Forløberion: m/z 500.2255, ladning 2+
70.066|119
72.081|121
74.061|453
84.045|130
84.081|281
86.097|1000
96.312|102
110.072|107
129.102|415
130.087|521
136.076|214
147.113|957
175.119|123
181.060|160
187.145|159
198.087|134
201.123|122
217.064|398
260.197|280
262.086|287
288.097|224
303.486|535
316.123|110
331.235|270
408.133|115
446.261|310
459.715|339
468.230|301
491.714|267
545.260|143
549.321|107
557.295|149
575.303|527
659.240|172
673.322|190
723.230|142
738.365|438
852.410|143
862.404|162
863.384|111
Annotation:
84.045,immonium E-H2O
84.081,immonium K-NH3
86.097,immonium L/I
129.102,y1-H2O
130.087,y1-NH3
136.076,immonium Y
147.113,y1
198.087,b2-CH4SO
260.197,y2
262.086,b2
331.235,y3
446.261,y4
468.230,precursor-CH4SO^2
491.714,precursor-NH3^2
557.295,y5-H2O
575.303,y5
723.230,b6-NH3
738.365,y6
852.410,y7
Rank 1: M[Oxidation]NYEDAIK, firm
Modified residues: oxidation on M1
Elemental formula: C42H66N10O16S
Theoretical neutral mass: 998.4379 Da
Error: -1.4 ppm
Matched intensity: 62%
Cleavages seen: 7 of 7
From protein: Asparagine--tRNA ligase, cytoplasmic (AsnRS, Q9V434)
Residues the ladder does not order: none

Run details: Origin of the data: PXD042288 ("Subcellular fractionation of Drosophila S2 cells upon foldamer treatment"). The origin of the sample is Drosophila melanogaster. Sample conditions: material: cultured cells; medium: Schneider's Drosophila medium; time: 48 h. Enzyme used for proteolysis: trypsin. Run on Q Exactive HF, fragmented with HCD.